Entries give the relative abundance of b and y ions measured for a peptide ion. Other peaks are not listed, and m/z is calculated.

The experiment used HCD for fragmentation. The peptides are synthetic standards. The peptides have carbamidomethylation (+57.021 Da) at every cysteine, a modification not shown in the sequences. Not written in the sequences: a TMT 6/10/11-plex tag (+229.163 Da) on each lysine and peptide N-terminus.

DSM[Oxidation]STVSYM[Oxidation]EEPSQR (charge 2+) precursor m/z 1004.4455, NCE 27
175.12 20 y1
303.18 5 y2
345.20 49 b1
432.23 12 b2
487.26 100 y4
579.26 8 b3
616.30 37 y5
666.30 6 b4
745.35 3 y6
767.34 11 b5
866.41 23 b6
892.38 6 y7
953.44 8 b7
1055.45 6 y8
1116.51 5 b8
1142.48 12 y9
1241.55 5 y10
1392.59 8 b10
1429.63 5 y12
1521.63 14 b11
1663.69 5 y14

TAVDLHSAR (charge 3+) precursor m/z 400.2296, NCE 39
175.12 49 y1
235.63 79 y4²⁺
246.16 14 y2
292.17 7 y5²⁺
331.22 31 b1
333.19 100 y3
402.26 60 b2
470.25 31 y4
501.32 19 b3
583.33 6 y5
616.35 67 b4
698.36 5 y6
729.43 3 b5
797.43 1 y7

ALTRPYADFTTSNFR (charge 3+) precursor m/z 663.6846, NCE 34
175.12 24 y1
301.21 7 b1
322.19 4 y2
336.22 35 b4²⁺
414.29 11 b2
436.23 2 y3
466.28 3 b6²⁺
501.80 4 b7²⁺
515.34 7 b3
523.26 3 y4
559.31 100 b8²⁺
624.31 10 y5
632.85 10 b9²⁺
659.81 4 y11²⁺
671.44 2 b4
683.37 10 b10²⁺
725.36 14 y6
733.90 7 b11²⁺
777.41 8 b12²⁺
788.38 1 y13²⁺
834.43 17 b13²⁺
844.92 5 y14²⁺
872.43 38 y7
907.97 5 b14²⁺
987.45 9 y8
1058.49 7 y9
1221.55 2 y10
1318.61 9 y11

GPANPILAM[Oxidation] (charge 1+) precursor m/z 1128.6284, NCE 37
166.05 2 y1
237.09 2 y2
287.19 20 b1
350.17 1 y3
384.24 5 b2
455.28 22 b3
560.31 1 y5
569.32 100 b4
666.38 29 b5
779.46 29 b6
892.55 13 b7
963.58 4 b8

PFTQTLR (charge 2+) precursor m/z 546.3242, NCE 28
175.12 100 y1
703.40 20 b4
804.45 40 b5
917.53 40 b6

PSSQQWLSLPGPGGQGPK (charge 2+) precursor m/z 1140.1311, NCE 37
376.28 27 y1
414.26 11 b2
473.33 29 y2
501.29 12 b3
530.35 51 y3
629.35 28 b4
658.41 12 y4
715.43 12 y5
757.40 60 b5
772.45 5 y6
869.50 30 y7
926.53 23 y8
943.48 45 b6
1023.58 100 y9
1056.57 35 b7
1136.66 9 y10
1143.60 29 b8
1256.68 12 b9

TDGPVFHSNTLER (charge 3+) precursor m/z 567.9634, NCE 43
175.12 29 y1
304.16 3 y2
331.22 8 b1
417.25 5 y3
428.72 5 y7²⁺
446.24 45 b2
492.26 1 b7²⁺
503.27 100 b3
518.29 6 y4
535.78 2 b8²⁺
600.32 18 b4
632.34 12 y5
699.39 42 b5
719.37 51 y6
846.46 14 b6
856.43 17 y7
1003.50 7 y8
1102.56 2 y9

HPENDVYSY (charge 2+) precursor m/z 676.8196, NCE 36
182.08 12 y1
269.11 12 y2
354.19 9 b4²⁺
367.23 52 b1
411.70 100 b5²⁺
461.24 3 b6²⁺
593.32 6 b3
707.37 3 b4
822.39 43 b5
921.46 10 b6
1084.53 1 b7

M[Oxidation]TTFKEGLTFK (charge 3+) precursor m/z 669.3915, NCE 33
376.28 60 y1
377.21 20 b1
523.34 39 y2
542.32 16 b5²⁺
579.30 4 b3
606.84 32 b6²⁺
624.39 53 y3
635.35 13 b7²⁺
640.90 24 y7²⁺
691.89 23 b8²⁺
714.44 28 y8²⁺
737.48 7 y4
742.42 13 b9²⁺
764.96 100 y9²⁺
794.50 34 y5
815.48 52 y10²⁺
923.54 15 y6
1629.96 4 y10
1630.89 5 b10

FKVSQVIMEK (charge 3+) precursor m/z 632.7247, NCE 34
367.75 15 b2²⁺
376.28 68 y1
377.24 11 b1
417.29 18 b3²⁺
460.80 35 b4²⁺
505.32 34 y2
524.83 100 b5²⁺
574.37 61 b6²⁺
630.91 21 b7²⁺
636.36 59 y3
696.43 6 b8²⁺
734.50 10 b2
749.44 50 y4
760.47 10 y9²⁺
760.95 16 b9²⁺
833.56 7 b3
848.51 17 y5
920.60 8 b4
976.57 7 y6
1048.66 14 b5
1063.60 14 y7
1147.72 9 b6
1162.67 6 y8
1260.81 5 b7

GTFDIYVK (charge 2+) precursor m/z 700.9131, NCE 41
287.19 9 b1
376.28 37 y1
388.24 12 b2
475.34 20 y2
535.31 7 b3
638.41 21 y3
650.33 100 b4
751.49 18 y4
763.42 26 b5
866.52 5 y5
926.48 24 b6
1013.59 3 y6
1025.55 8 b7
1114.63 2 y7

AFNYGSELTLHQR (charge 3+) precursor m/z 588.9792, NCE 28
175.12 12 y1
220.62 13 y3²⁺
277.16 9 y4²⁺
301.21 6 b1
303.18 29 y2
327.69 19 y5²⁺
384.23 22 y6²⁺
440.24 59 y3
448.28 12 b2
448.75 11 y7²⁺
492.27 16 y8²⁺
520.78 11 y9²⁺
553.32 47 y4
562.32 99 b3
602.31 5 y10²⁺
654.37 100 y5
725.38 20 b4
731.88 6 b11²⁺
732.87 2 y12²⁺
767.45 38 y6
782.40 39 b5
795.91 3 b12²⁺
869.44 23 b6
896.49 17 y7
983.53 16 y8
998.48 51 b7
1040.55 12 y9
1111.56 8 b8
1212.61 4 b9
1325.69 4 b10